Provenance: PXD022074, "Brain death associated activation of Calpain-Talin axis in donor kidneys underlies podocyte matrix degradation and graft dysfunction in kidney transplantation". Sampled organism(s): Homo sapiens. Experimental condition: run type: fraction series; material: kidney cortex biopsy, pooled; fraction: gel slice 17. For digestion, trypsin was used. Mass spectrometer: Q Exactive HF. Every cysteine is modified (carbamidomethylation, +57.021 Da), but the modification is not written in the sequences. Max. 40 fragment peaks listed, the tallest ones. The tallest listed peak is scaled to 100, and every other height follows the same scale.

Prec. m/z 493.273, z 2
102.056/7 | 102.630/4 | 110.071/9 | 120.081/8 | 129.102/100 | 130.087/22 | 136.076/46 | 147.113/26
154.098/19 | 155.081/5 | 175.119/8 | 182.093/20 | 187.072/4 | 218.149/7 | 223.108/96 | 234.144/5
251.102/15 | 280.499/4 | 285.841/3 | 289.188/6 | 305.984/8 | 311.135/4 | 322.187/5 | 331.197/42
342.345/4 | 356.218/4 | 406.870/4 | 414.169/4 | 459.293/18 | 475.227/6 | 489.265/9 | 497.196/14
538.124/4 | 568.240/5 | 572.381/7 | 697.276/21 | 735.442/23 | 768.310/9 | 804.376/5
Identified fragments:
147.113,y(1) +K
234.144,y(2) +S
331.197,y(3) +P
459.293,y(4) +K
572.381,y(5) +L
735.442,y(6) +Y
251.102,b(2) +SY
414.169,b(3) +Y
129.102,y(1)-H2O
130.087,y(1)-NH3
223.108,a(2)
136.076,immonium Y
Proposed peptide: SYYLKPSK
Reliability: 99%
Runners-up: none close
Mods: none; Matched intensity: 66%; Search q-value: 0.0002; From protein: Protein NipSnap homolog 3A (NIPSNAP3A, Q9UFN0); Position in protein: 41-48; Measured neutral mass: 984.531 Da